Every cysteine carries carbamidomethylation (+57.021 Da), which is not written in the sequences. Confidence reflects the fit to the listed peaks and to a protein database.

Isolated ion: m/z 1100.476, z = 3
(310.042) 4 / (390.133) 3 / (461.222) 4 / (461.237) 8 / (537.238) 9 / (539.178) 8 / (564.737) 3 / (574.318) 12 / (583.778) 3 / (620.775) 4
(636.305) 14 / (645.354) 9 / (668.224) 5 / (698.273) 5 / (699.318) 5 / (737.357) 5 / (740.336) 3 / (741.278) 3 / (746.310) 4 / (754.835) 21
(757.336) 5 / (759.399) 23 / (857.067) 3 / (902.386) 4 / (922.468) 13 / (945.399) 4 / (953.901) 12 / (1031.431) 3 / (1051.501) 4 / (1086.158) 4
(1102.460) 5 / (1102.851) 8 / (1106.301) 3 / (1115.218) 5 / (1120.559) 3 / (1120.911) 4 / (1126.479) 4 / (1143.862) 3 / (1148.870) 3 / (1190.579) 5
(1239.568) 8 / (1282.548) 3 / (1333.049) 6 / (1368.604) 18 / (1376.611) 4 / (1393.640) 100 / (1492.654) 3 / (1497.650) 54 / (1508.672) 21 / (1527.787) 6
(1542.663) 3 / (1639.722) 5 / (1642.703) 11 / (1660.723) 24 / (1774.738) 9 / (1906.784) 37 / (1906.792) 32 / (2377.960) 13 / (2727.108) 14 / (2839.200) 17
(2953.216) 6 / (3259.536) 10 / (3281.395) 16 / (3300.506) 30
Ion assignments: y_4 461.24, y_5 +L 574.32, y_6 +A 645.35, y_7 +N 759.40, y_8 +Y 922.47, y_9 +E 1051.50, y_12 +PMN 1393.64, y_13 +D 1508.67, y_13^2 754.84, y_14 +M 1639.72, b_5 537.24, b_6 +V 636.31, b_7 +T 737.36, b_10 +MEE 1126.48, b_11 +L 1239.57, b_12 +E 1368.60, b_13 +E 1497.65, b_14 +Y 1660.72, b_16 +MD 1906.78, b_16^2 953.90, b_20 2377.96, b_24 2839.20, b_25 +N 2953.22, y_12-NH3 1376.61, y_13-NH3^2 746.31, b_13-H2O^2 740.34, b_14-H2O 1642.70, b_15-NH3 1774.74, internal MEE 390.13, internal EYMD 539.18
Possible sequences:
1) NHDGIVTMEELEEYMDPMNEYNALNEAK 0.99
Modifications: none | Bond coverage: 17 of 27 | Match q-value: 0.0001 | Precursor neutral mass: 3298.406 Da | Residues whose order the peaks leave open: N1-I5, M8-E10, P17-N19, E26-K28

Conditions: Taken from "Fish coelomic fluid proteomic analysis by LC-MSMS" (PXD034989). The digesting enzyme was trypsin. The data come from timsTOF Pro.